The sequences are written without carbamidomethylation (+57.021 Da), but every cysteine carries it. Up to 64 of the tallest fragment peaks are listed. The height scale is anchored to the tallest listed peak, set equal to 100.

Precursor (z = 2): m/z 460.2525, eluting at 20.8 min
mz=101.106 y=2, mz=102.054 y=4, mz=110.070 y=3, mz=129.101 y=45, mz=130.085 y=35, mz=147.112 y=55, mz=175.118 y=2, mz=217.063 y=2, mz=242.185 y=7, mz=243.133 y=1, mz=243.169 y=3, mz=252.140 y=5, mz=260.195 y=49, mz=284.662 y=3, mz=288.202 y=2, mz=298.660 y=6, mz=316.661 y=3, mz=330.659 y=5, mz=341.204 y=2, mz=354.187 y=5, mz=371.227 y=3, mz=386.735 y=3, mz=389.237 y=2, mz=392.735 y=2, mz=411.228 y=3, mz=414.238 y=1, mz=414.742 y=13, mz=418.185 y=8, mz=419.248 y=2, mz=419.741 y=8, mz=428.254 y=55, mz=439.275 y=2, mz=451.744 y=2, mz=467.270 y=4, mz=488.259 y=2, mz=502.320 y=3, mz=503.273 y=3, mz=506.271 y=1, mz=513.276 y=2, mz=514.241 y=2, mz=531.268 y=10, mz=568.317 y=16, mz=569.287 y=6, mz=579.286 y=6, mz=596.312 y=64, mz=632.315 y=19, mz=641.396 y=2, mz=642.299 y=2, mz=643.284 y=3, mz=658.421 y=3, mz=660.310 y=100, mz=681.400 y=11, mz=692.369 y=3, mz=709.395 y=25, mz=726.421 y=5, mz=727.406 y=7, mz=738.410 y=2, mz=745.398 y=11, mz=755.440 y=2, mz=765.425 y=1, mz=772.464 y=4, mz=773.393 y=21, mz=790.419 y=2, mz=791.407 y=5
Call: M(+15.99)NRLELK (near certain, 99%)
Modified residues: oxidation on M1
Mass error: -5.7 ppm
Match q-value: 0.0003
Annotation: 101.106 [immonium K], 102.054 [immonium E], 129.101 [y1-H2O], 130.085 [y1-NH3], 147.112 [y1], 242.185 [y2-H2O], 243.133 [int LE], 243.169 [y2-NH3], 260.195 [y2], 330.659 [b5++], 354.187 [b3-CH4SO], 371.227 [y3-H2O], 386.735 [y6++], 389.237 [y3], 418.185 [b3], 428.254 [p-CH4SO++], 451.744 [p-NH3++], 467.270 [b4-CH4SO], 502.320 [y4], 503.273 [a4], 513.276 [int NRLE], 514.241 [b4-NH3], 531.268 [b4], 596.312 [b5-CH4SO], 632.315 [a5], 641.396 [y5-NH3], 642.299 [b5-H2O], 643.284 [b5-NH3], 658.421 [y5], 660.310 [b5], 709.395 [b6-CH4SO], 745.398 [a6], 755.440 [y6-NH3], 772.464 [y6], 773.393 [b6]

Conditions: Organism(s): Flavobacterium johnsoniae UW101. Sample conditions: strain: UW101; material: soluble fraction; extract: SDS-PAGE gel bands, trypsin digest. Proteolysis was carried out with trypsin. Spectra were acquired on Orbitrap Fusion Lumos.